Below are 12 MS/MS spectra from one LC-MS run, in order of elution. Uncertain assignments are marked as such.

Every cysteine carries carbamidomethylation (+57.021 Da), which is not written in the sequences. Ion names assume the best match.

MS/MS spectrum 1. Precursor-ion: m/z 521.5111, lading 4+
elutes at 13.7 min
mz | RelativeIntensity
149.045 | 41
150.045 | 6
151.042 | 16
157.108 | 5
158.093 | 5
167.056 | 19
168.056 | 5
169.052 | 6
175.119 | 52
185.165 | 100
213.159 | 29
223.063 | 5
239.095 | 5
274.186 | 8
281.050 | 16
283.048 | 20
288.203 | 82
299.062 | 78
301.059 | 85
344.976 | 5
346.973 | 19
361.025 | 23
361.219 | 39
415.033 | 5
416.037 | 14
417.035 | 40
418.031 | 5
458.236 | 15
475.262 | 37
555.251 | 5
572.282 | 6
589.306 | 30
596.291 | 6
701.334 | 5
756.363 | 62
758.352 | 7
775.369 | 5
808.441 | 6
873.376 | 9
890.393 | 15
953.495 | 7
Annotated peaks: 175.119: y1 | 274.186: y2 | 361.219: y3 | 475.262: y4 | 589.306: y5 | 775.369: y7 | 890.393: y8 | 213.159: b2 | 808.441: b8 | 157.108: y1-H2O | 158.093: y1-NH3 | 458.236: y4-NH3 | 572.282: y5-NH3 | 873.376: y8-NH3 | 185.165: a2
Peptide: IVAGSRSHQTGVN[Deamidated]GENNSVR (strong, 90%)

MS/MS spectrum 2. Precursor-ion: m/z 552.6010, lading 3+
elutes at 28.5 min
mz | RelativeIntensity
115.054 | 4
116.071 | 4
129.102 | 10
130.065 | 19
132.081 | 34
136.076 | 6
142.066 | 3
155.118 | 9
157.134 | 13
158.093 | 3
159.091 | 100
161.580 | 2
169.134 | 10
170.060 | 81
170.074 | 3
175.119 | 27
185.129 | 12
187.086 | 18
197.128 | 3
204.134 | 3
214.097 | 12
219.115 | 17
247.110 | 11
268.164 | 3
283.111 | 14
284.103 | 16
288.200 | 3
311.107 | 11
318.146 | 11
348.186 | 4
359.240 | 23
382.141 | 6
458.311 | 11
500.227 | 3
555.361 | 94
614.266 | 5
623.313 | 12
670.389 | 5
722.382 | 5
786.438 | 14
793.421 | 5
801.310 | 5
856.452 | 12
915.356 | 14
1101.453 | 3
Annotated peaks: 175.119: y1 | 288.200: y2 | 359.240: y3 | 458.311: y4 | 555.361: y5 | 670.389: y6 | 856.452: y8 | 158.093: y1-NH3 | 284.103: b2-NH3 | 157.134: int. AI-CO | 169.134: int. PV-CO | 185.129: int. AI | 197.128: int. PV | 268.164: int. PVA | 159.091: imm. W
Peptide: WNNNRN[Deamidated]GEDPVAIR (moderate, 75%); WNNN[Deamidated]RNGEDPVAIR (very weak, 10%)

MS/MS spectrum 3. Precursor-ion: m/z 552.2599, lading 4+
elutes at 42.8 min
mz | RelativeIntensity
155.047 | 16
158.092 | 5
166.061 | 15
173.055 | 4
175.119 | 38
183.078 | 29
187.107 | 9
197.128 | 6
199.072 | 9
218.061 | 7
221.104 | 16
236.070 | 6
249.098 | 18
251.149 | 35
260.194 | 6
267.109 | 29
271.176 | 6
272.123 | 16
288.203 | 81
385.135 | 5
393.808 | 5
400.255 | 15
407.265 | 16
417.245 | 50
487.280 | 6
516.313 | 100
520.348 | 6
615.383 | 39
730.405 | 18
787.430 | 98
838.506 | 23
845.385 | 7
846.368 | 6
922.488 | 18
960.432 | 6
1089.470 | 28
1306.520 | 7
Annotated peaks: 175.119: y1 | 288.203: y2 | 417.245: y3 | 516.313: y4 | 615.383: y5 | 730.405: y6 | 787.430: y7 | 251.149: b2 | 487.280: b4 | 846.368: b7 | 960.432: b8 | 1089.470: b9 | 1306.520: b11 | 158.092: y1-NH3 | 271.176: y2-NH3 | 173.055: int. GD | 218.061: int. CG | 272.123: int. GDV
Peptide: LHVHDEN[Deamidated]NECGIGDVVEIR (weak, 50%); LHVHDENN[Deamidated]ECGIGDVVEIR (weak, 45%)

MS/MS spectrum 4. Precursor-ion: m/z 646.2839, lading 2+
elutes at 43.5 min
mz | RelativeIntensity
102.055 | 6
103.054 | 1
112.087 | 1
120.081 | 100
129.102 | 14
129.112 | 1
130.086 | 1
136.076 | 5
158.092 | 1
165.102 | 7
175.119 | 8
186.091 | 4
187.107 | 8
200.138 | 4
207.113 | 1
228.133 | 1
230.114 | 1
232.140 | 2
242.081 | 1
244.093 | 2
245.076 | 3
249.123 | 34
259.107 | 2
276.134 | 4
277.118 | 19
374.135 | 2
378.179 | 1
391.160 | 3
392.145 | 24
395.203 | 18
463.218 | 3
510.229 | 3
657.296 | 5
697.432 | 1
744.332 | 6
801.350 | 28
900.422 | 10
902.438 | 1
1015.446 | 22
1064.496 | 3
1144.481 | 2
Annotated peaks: 175.119: y1 | 232.140: y2 | 395.203: y3 | 510.229: y4 | 657.296: y5 | 744.332: y6 | 801.350: y7 | 900.422: y8 | 1015.446: y9 | 1144.481: y10 | 277.118: b2 | 392.145: b3 | 158.092: y1-NH3 | 378.179: y3-NH3 | 259.107: b2-H2O | 374.135: b3-H2O | 249.123: a2 | 245.076: int. Q[Deamidated]D | 112.087: imm. R-NH3 | 120.081: imm. F | 129.112: imm. R | 136.076: imm. Y
Peptide: FQ[Deamidated]DVGSFDYGR (very strong, 99%)
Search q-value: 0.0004

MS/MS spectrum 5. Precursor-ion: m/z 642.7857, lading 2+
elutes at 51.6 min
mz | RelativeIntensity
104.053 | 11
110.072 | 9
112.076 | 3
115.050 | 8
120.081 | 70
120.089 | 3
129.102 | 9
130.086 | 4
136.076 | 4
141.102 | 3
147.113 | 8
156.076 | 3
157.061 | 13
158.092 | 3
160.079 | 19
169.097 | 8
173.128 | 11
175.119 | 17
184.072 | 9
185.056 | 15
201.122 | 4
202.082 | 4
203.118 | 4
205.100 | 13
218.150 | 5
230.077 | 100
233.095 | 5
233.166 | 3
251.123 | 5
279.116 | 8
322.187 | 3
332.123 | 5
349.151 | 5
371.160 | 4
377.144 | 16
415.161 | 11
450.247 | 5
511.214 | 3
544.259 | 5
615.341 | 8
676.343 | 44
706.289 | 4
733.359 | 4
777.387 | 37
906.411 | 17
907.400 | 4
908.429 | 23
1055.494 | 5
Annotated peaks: 175.119: y1 | 322.187: y2 | 450.247: y3 | 676.343: y5 | 777.387: y6 | 908.429: y7 | 1055.494: y8 | 230.077: b2 | 377.144: b3 | 706.289: b6 | 158.092: y1-NH3 | 202.082: a2 | 349.151: a3 | 205.100: int. MT-CO | 233.095: int. MT | 251.123: int. FM-CO | 279.116: int. FM | 104.053: imm. M | 120.081: imm. F
Peptide: NN[Deamidated]FMTPEQFR (moderate, 80%); N[Deamidated]NFMTPEQFR (very weak, 20%)

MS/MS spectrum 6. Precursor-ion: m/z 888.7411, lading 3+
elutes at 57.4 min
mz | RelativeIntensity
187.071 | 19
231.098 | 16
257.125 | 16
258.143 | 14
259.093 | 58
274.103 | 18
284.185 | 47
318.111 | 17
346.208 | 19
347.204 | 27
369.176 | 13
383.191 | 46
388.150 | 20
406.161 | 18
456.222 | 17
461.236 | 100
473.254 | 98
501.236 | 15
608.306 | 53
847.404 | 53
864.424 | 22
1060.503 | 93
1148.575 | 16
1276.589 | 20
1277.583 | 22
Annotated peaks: 346.208: y3 | 461.236: y4 | 608.306: y5 | 864.424: y7 | 1148.575: y10 | 259.093: b2 | 406.161: b3 | 258.143: y2-NH3 | 847.404: y7-NH3 | 1060.503: y9-NH3 | 388.150: b3-H2O | 501.236: b4-H2O | 231.098: a2 | 187.071: int. AD | 257.125: int. QQ | 383.191: int. PGID
Peptide: EEFLADNPGIDAEDANVQQFN[Deamidated]AQK (strong, 90%)
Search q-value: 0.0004

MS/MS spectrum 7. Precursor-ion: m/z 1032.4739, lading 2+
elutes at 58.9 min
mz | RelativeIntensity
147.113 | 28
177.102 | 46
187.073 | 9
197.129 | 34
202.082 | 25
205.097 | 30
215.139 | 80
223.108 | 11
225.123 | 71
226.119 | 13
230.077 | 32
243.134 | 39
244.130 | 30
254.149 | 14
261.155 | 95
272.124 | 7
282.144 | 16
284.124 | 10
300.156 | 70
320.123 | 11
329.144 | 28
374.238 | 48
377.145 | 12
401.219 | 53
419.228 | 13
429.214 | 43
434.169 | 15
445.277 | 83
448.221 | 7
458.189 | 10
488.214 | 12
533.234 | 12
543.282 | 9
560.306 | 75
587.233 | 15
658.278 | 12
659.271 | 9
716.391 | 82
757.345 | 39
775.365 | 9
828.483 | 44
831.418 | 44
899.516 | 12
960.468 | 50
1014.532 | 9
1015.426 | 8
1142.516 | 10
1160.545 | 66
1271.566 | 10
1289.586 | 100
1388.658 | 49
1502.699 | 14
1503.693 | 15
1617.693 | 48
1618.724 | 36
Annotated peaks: 147.113: y1 | 261.155: y2 | 374.238: y3 | 445.277: y4 | 560.306: y5 | 716.391: y7 | 831.418: y8 | 960.468: y9 | 1160.545: y11 | 1289.586: y12 | 1388.658: y13 | 1502.699: y14 | 243.134: b2 | 300.156: b3 | 775.365: b7 | 244.130: y2-NH3 | 543.282: y5-NH3 | 1142.516: y11-H2O | 1271.566: y12-H2O | 225.123: b2-H2O | 282.144: b3-H2O | 429.214: b4-H2O | 658.278: b6-H2O | 659.271: b6-NH3 | 757.345: b7-H2O | 1015.426: b9-H2O | 215.139: a2 | 177.102: int. GF-CO | 187.073: int. DA | 202.082: int. N[Deamidated]N-CO | 205.097: int. GF | 230.077: int. N[Deamidated]N | 272.124: int. DGV | 320.123: int. GFN[Deamidated] | 329.144: int. N[Deamidated]NV | 377.145: int. FN[Deamidated]N | 434.169: int. GFN[Deamidated]N | 458.189: int. N[Deamidated]NVE | 1503.693: y14 isotope
Peptide: ELGFN[Deamidated]NVEEAEDGVDALNK (weak, 60%); ELGFNN[Deamidated]VEEAEDGVDALNK (very weak, 35%)

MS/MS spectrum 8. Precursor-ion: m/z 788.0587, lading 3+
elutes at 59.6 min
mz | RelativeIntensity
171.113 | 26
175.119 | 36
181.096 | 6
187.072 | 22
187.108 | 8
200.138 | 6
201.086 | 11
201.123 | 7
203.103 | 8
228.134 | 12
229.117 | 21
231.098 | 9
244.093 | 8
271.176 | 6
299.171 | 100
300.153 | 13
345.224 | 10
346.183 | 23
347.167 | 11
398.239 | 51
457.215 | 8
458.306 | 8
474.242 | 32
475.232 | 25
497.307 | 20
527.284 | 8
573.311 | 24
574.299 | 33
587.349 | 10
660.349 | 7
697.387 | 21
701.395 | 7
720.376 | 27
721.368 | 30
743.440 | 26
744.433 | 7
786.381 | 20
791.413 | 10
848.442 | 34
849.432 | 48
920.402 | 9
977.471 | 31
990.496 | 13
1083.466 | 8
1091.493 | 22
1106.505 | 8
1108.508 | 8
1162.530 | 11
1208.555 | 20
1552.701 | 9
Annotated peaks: 175.119: y1 | 346.183: y3 | 474.242: y4 | 573.311: y5 | 720.376: y6 | 791.413: y7 | 848.442: y8 | 977.471: y9 | 171.113: b2 | 299.171: b3 | 398.239: b4 | 497.307: b5 | 697.387: b7 | 457.215: y4-NH3 | 271.176: a3 | 187.072: int. EG | 200.138: int. QV-CO | 201.086: int. EA | 201.123: int. VE-CO | 203.103: int. TT | 228.134: int. QV | 229.117: int. VE | 231.098: int. TE | 244.093: int. N[Deamidated]GA | 300.153: int. VEA
Peptide: GIQVVEAIN[Deamidated]GATTEEGAFVQGNR at M+1 (strong, 90%)

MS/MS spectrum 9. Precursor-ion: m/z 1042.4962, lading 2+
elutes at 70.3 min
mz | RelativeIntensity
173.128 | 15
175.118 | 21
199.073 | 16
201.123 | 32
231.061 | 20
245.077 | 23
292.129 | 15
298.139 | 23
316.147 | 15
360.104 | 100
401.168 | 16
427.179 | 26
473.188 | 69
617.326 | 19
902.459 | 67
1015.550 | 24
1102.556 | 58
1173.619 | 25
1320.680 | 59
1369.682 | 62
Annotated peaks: 617.326: y5 | 902.459: y8 | 1015.550: y9 | 1173.619: y11 | 1320.680: y12 | 231.061: b2 | 360.104: b3 | 473.188: b4 | 173.128: int. SI-CO | 201.123: int. SI | 245.077: int. N[Deamidated]E | 292.129: int. YQ
Peptide: DN[Deamidated]EIYQFASIGEVNQDLK (strong, 95%)
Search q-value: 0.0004

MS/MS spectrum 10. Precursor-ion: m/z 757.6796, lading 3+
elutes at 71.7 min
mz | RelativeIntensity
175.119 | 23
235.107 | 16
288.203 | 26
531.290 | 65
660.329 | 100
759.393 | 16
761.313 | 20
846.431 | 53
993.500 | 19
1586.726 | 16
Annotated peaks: 175.119: y1 | 288.203: y2 | 531.290: y5 | 660.329: y6 | 759.393: y7 | 846.431: y8 | 993.500: y9 | 761.313: b7 | 235.107: int. SF
Peptide: TN[Deamidated]NLMADPEGSFFSVEGGEIR (weak, 50%); TNN[Deamidated]LMADPEGSFFSVEGGEIR (weak, 40%)

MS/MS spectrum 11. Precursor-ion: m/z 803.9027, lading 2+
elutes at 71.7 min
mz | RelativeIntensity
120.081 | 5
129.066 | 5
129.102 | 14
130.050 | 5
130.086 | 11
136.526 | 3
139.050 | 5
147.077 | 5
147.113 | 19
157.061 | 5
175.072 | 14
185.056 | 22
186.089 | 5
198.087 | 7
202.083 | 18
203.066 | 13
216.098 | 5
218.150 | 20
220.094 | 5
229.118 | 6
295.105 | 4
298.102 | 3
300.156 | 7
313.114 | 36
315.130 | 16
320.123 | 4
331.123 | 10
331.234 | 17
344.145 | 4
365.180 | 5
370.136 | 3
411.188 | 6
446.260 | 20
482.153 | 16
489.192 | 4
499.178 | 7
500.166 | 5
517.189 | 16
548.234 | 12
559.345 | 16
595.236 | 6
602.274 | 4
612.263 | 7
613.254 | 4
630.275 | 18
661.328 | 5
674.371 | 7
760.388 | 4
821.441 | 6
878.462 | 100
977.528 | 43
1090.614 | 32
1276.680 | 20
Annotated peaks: 147.113: y1 | 218.150: y2 | 331.234: y3 | 446.260: y4 | 559.345: y5 | 674.371: y6 | 821.441: y7 | 878.462: y8 | 977.528: y9 | 1090.614: y10 | 1276.680: y12 | 203.066: b2 | 331.123: b3 | 517.189: b5 | 630.275: b6 | 129.102: y1-H2O | 130.086: y1-NH3 | 185.056: b2-H2O | 313.114: b3-H2O | 370.136: b4-H2O | 499.178: b5-H2O | 500.166: b5-NH3 | 612.263: b6-H2O | 175.072: a2 | 489.192: a5 | 602.274: a6 | 186.089: int. QG | 198.087: int. SQ-H2O | 216.098: int. SQ | 229.118: int. DI | 300.156: int. GEL | 315.130: int. QGE | 320.123: int. GFD | 344.145: int. DID | 120.081: imm. F
Peptide: N[Deamidated]SQGELVGFDIDLAK (strong, 95%)

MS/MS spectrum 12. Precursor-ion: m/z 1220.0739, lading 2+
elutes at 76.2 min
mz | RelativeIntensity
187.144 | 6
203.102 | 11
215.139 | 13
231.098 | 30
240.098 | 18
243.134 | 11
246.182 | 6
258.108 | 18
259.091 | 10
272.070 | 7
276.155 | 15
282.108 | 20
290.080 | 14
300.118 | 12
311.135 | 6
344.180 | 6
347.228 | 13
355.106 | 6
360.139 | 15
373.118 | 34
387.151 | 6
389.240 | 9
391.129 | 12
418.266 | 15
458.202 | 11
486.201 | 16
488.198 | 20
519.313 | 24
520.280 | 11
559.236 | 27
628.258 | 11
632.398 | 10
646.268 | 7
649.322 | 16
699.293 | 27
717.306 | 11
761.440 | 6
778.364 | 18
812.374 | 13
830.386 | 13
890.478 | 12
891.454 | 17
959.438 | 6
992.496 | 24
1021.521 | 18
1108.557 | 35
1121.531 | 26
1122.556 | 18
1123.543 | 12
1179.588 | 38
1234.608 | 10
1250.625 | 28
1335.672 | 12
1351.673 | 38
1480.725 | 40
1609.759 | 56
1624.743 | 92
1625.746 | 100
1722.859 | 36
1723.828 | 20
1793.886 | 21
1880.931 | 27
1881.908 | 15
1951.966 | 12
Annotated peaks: 246.182: y2 | 347.228: y3 | 418.266: y4 | 519.313: y5 | 632.398: y6 | 761.440: y7 | 890.478: y8 | 1021.521: y9 | 1108.557: y10 | 1179.588: y11 | 1250.625: y12 | 1351.673: y13 | 1480.725: y14 | 1609.759: y15 | 1722.859: y16 | 1793.886: y17 | 1880.931: y18 | 1951.966: y19 | 231.098: b2 | 360.139: b3 | 488.198: b4 | 559.236: b5 | 646.268: b6 | 717.306: b7 | 830.386: b8 | 959.438: b9 | 628.258: b6-H2O | 699.293: b7-H2O | 812.374: b8-H2O | 203.102: a2 | 187.144: int. LT-CO | 215.139: int. LT | 243.134: int. LE | 258.108: int. Q[Deamidated]Q | 259.091: int. EQ[Deamidated] | 344.180: int. Q[Deamidated]LT | 387.151: int. EQ[Deamidated]Q
Peptide: TEQ[Deamidated]QASALEETAASMEQ[Deamidated]LTATVK (very strong, 98%)
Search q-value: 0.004

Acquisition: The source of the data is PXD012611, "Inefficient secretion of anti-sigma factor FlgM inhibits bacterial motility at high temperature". The sample was prepared from Escherichia coli. Recorded for this sample: run type: fraction series; material: cells; pool: peptides of all growth temperatures (37°C and 42°C); extract: high pH reversed-phase peptide fraction. Proteins were proteolysed with trypsin. Spectrometer: Q Exactive.